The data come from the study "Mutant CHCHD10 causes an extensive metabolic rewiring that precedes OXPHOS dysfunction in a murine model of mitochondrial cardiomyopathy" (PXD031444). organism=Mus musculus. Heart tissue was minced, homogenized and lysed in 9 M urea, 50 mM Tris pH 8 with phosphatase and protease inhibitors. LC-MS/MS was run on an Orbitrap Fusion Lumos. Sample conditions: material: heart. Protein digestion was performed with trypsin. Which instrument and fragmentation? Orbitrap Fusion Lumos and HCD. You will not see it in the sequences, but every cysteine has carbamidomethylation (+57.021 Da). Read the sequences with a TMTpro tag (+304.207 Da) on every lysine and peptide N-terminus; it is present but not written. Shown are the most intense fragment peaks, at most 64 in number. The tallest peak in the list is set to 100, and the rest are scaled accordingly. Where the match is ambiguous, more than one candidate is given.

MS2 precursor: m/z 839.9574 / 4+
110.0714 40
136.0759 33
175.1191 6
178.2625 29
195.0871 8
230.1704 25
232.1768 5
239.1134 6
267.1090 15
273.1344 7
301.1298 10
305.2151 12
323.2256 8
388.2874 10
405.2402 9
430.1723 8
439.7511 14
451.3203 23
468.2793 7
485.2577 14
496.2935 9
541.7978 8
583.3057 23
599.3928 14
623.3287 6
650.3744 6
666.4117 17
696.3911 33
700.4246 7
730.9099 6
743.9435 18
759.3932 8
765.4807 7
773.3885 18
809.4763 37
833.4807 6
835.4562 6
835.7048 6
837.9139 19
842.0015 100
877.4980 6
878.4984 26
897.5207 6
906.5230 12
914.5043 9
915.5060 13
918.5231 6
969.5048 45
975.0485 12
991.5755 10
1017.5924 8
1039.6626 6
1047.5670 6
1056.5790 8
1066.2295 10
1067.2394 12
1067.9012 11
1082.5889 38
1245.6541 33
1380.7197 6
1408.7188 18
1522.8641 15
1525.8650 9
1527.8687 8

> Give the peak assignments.
110.07 [imm H]; 136.08 [imm Y]; 239.11 [int. HE-CO]; 267.11 [int. HE]; 273.13 [int. YH-CO]; 301.13 [int. YH]; 305.22 [cleaved tag]; 430.17 [int. YHE]; 451.32 [y(1)]; 468.28 [b(1)]; 496.29 [y(8)³⁺]; 583.31 [b(2)]; 599.39 [y(5)²⁺]; 650.37 [y(12)³⁺]; 666.41 [y(3)]; 696.39 [b(3)]; 700.42 [y(7)²⁺]; 743.94 [y(8)²⁺]; 765.48 [y(4)]; 773.39 [b(9)²⁺]; 809.48 [b(4)]; 833.48 [y(10)-NH3²⁺]; 835.46 [p-H2O⁴⁺]; 835.70 [p-NH3⁴⁺]; 837.91 [b(10)²⁺]; 842.00 [y(10)²⁺]; 897.52 [y(11)-H2O²⁺]; 906.52 [y(11)²⁺]; 918.52 [int. PVSSDK]; 969.50 [b(5)]; 975.05 [y(12)²⁺]; 1056.58 [y(13)²⁺]; 1082.59 [b(6)]; 1245.65 [b(7)]; 1380.72 [b(18)-H2O²⁺]; 1408.72 [b(8)]

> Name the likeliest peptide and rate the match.
YDLLCLYYHEPVSSDKVSQK [firm, 99%]